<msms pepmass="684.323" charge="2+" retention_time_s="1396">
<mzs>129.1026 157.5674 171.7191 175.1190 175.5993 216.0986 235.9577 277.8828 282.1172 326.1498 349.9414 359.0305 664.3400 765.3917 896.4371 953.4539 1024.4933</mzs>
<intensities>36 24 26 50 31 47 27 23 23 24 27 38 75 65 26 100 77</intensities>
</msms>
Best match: GASQAGMTPYGATR (confident, 99%)
Calculated mass: 1366.6299 Da | Bonds covered: 7 of 13 | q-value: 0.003 | Measured neutral mass: 1366.631 Da
Peak labels:
175.1190 → y1
664.3400 → y6
765.3917 → y7
896.4371 → y8
953.4539 → y9
1024.4933 → y10
216.0986 → b3
326.1498 → b4-H2O

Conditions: Protease: trypsin. Tandem mass spectra were obtained on Q Exactive HF.